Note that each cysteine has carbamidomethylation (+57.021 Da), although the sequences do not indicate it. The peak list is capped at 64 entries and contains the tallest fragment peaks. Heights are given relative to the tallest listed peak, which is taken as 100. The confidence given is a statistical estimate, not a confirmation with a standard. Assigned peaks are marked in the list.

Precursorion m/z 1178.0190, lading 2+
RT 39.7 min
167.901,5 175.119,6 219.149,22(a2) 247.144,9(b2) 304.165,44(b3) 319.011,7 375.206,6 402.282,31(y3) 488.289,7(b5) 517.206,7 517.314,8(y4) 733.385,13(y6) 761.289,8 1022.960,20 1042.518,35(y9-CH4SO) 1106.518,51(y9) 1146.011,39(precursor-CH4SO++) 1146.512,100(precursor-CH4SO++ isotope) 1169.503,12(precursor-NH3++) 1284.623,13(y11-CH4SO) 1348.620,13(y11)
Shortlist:
1. FVGLACDEDNQPEM[Oxidation]SEDRVK, good, 90%
Mods: oxidation on M14 | Chemical formula: C96H151N27O38S2 | Error: +3.4 ppm | Matched intensity: 87% | Bonds covered: 8 of 19 | Observed mass: 2354.023 Da

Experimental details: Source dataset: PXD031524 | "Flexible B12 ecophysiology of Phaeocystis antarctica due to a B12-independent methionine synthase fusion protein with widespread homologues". Source species: Phaeocystis antarctica. Enzymatic digestion was performed using trypsin. The data come from Q Exactive.